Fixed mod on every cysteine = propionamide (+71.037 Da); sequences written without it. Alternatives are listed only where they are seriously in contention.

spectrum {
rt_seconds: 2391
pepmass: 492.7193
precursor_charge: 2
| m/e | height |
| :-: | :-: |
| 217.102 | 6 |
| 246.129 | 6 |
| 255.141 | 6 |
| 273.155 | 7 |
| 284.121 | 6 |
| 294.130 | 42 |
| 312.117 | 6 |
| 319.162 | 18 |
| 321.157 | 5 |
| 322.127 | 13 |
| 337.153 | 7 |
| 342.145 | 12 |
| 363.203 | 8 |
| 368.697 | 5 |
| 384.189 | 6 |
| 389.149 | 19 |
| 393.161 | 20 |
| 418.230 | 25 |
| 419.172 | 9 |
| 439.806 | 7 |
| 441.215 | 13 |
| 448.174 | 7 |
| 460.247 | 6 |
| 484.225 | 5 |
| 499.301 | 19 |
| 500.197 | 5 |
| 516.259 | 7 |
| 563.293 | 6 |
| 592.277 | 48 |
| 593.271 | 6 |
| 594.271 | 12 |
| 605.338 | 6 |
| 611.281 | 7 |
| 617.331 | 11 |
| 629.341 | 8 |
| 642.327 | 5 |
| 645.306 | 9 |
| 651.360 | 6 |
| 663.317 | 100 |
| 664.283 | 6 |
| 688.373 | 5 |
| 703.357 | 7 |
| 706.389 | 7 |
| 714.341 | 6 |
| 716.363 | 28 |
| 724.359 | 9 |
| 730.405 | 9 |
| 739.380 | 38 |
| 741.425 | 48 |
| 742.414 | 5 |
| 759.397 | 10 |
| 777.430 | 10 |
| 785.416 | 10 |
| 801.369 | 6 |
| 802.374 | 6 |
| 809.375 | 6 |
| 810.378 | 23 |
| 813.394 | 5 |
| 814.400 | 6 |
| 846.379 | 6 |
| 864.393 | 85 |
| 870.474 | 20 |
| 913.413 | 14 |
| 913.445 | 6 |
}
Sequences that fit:
#1 CFACVDGK (99%)
Matched intensity: 35% | Protein match: Clathrin heavy chain 1 (CLTC, Q00610) | Organism: Homo sapiens | Neutral mass: 983.424 Da | Termini: one end was not made by the enzyme
Fragment matches:
  294.130 a(2)
  319.162 y(3)
  322.127 b(2)
  389.149 internal CVD
  393.161 b(3)
  418.230 y(4)
  592.277 y(5)
  645.306 y(6)-H2O
  663.317 y(6)
  810.378 y(7)

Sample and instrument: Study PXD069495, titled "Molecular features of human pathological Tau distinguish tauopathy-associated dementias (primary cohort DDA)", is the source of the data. This sample is of Homo sapiens origin. Digested with trypsin. Analysis was carried out on timsTOF Pro.